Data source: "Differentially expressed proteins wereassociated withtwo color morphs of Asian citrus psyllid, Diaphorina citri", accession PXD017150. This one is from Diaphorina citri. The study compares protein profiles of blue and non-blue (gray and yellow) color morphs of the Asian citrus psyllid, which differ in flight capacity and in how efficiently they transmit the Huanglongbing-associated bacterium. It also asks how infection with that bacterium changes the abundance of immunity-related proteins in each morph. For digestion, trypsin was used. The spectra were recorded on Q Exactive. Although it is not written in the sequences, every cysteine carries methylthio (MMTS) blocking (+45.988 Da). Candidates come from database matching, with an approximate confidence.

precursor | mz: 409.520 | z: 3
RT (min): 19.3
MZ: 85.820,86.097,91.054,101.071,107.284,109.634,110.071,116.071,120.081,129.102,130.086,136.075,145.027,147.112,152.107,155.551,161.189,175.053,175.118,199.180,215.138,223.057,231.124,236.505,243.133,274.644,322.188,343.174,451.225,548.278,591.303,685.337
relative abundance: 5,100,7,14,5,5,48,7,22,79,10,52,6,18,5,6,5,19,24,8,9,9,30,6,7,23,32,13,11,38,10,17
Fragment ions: y1 +R 175.12; y2 +F 322.19; y3 +E 451.23; y4 +P 548.28; y4++ 274.64; y5 +H 685.34; y5++ 343.17; a2 223.06; H immonium 110.07; F immonium 120.08; Y immonium 136.08
Hits:
1) TCYKHPEFR, 0.99
Calculated monoisotopic mass: 1225.5372 Da
Matched intensity: 44%
Protein: LOW QUALITY PROTEIN: muscle-specific protein 20-like (LOC103519993, A0A3Q0JF18)
Location: 103-111
Species: Diaphorina citri
Observed mass: 1225.538 Da